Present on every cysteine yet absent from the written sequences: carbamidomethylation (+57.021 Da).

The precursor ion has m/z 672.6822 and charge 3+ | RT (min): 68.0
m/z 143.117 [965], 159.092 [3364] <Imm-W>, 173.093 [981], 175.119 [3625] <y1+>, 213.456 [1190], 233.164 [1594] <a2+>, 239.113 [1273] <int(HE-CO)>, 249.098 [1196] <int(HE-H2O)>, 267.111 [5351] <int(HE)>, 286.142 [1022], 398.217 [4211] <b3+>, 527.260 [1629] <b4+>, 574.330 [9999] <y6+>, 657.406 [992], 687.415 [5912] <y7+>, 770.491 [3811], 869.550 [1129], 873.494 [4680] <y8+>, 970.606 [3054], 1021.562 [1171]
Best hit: LFHEPDEKFWLGAGITR
Assignment confidence: highly likely, 90%
Calculated mass: 2015.0265 Da | Cleavages seen: 6 of 16 | Precursor neutral mass: 2015.025 Da | Order taken from the database: L1-H3, P5-F9, G12-T16

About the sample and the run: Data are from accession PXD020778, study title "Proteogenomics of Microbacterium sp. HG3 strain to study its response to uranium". Sampled organism(s): Microbacterium sp. Sample details: strain: HG3. The protease here was trypsin. The data come from Q Exactive HF.